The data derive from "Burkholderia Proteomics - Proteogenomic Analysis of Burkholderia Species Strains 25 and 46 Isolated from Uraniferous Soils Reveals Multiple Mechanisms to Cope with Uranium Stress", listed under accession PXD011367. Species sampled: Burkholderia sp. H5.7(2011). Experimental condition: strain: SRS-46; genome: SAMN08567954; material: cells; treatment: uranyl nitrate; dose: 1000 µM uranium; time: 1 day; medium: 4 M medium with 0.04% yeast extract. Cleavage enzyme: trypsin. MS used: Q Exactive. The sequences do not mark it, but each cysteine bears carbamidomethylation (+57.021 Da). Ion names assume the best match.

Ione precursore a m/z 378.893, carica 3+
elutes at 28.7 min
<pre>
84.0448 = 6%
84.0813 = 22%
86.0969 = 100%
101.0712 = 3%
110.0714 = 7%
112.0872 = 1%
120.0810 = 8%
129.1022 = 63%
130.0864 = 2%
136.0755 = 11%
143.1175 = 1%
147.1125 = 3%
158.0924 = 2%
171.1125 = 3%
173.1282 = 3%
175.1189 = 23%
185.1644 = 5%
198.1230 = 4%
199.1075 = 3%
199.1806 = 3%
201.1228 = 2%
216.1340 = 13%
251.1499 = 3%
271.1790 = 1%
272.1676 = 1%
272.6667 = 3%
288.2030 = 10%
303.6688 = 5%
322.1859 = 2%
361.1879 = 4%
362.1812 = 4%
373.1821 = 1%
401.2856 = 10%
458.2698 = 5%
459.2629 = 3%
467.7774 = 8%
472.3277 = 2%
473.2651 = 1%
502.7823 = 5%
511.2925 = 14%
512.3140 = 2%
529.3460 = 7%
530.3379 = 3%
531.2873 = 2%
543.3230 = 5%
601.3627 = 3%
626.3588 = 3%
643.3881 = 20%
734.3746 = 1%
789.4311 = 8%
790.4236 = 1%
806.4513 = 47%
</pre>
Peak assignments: y1+ 175.1189, y2+ 288.2030, y3+ 401.2856, y4+ 529.3460, y5+ 643.3881, y6+ 806.4513, y7++ 467.7774, y8++ 511.2925, b2+ 201.1228, b5++ 303.6688, y1-NH3+ 158.0924, y2-NH3+ 271.1790, y4-NH3+ 512.3140, y5-NH3+ 626.3588, y6-NH3+ 789.4311, y7-NH3++ 459.2629, y8-NH3++ 502.7823, a2+ 173.1282, int(SK-H2O) 198.1230, int(SK) 216.1340, immonium Q-NH3 84.0448, immonium K-NH3 84.0813, immonium L/I 86.0969, immonium Q 101.0712, immonium R-NH3 112.0872, immonium Y 136.0755
Proposed peptide: ISKYNQLLR (0.99)
Molecular formula: C51H87N15O14 | Calculated mass: 1133.6557 Da | Protein: Enolase (eno, A0AA88Z326) | Protein positions: 398-406 | Precursor neutral mass: 1133.657 Da